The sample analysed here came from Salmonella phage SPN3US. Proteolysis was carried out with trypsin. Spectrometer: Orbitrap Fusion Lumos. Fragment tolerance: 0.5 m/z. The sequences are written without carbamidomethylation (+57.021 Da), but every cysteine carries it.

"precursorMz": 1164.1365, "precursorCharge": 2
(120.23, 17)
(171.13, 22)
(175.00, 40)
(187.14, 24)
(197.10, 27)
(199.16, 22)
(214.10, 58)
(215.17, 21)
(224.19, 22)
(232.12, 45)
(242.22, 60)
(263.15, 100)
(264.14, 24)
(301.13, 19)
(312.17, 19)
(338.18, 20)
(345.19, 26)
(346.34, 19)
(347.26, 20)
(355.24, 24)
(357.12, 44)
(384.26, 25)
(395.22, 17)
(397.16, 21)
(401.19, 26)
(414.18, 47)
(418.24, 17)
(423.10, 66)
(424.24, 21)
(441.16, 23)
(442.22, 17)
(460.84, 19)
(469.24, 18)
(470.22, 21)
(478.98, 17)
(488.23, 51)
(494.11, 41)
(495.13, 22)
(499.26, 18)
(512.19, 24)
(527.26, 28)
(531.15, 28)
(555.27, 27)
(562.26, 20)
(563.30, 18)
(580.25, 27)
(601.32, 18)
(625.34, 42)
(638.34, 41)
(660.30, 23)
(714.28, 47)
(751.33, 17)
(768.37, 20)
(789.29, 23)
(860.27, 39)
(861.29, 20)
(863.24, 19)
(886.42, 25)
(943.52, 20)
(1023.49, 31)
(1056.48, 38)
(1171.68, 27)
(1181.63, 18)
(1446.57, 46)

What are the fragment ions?
242.22 [b2], 214.10 [a2], 488.23 [y4], 714.28 [y6], 1446.57 [y12], 638.34 [b7-NH3], 175.00 [y1], 1056.48 [y9], 580.25 [b6-H2O], 1171.68 [y10], 345.19 [y3], 384.26 [a4], 355.24 [b3], 224.19 [b2-H2O], 470.22 [y4-H2O], 768.37 [b8], 338.18 [b3-NH3], 943.52 [y8], 863.24 [b9-H2O], 601.32 [y5], 751.33 [b8-NH3], 395.22 [b4-NH3], 120.23 [F immonium]

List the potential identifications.
1) QIIGADGLIFQDLNDLIE(+14.02)AVR, probability 90%

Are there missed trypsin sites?
None.

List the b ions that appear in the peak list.
b2, b3 and b8.